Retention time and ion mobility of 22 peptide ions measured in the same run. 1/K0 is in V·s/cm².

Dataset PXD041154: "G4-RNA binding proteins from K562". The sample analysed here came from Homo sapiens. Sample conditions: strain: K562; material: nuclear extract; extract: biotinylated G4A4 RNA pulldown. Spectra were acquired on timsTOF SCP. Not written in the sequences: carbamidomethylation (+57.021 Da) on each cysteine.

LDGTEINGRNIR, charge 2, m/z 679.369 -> 1/K0 0.968, RT 17.6 min
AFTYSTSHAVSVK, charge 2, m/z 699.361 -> 1/K0 0.991, RT 16.3 min
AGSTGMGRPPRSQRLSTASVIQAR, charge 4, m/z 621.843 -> 1/K0 0.925, RT 14.7 min
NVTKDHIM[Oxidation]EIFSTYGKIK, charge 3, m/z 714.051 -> 1/K0 0.964, RT 26.6 min
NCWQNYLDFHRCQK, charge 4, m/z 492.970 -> 1/K0 0.741, RT 25.3 min
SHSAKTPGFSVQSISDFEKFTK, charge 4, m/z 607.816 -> 1/K0 0.924, RT 28.4 min
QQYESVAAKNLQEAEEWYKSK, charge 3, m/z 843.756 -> 1/K0 1.063, RT 30.3 min
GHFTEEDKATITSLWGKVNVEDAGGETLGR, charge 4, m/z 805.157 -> 1/K0 1.038, RT 30.9 min
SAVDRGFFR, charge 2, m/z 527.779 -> 1/K0 0.857, RT 18.9 min
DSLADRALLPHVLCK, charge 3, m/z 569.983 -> 1/K0 0.838, RT 26.5 min
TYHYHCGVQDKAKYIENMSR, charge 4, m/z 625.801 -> 1/K0 0.889, RT 16.6 min
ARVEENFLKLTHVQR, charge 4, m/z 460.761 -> 1/K0 0.767, RT 21.6 min
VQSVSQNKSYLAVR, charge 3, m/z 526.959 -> 1/K0 0.818, RT 15.8 min
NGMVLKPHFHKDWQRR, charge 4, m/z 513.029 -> 1/K0 0.821, RT 13.9 min
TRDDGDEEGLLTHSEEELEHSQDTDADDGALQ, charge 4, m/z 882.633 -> 1/K0 0.894, RT 28.7 min
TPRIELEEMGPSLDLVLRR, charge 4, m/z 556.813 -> 1/K0 0.851, RT 34.4 min
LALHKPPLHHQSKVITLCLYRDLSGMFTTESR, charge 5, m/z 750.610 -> 1/K0 1.033, RT 30.7 min
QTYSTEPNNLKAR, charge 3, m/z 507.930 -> 1/K0 0.818, RT 12.1 min
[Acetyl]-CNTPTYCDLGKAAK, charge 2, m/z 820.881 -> 1/K0 1.062, RT 19.7 min
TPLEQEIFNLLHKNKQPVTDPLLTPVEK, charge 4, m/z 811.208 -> 1/K0 1.021, RT 39.4 min
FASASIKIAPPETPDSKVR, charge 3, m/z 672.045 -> 1/K0 0.919, RT 20.1 min
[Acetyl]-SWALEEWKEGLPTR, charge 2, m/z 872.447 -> 1/K0 1.104, RT 40.2 min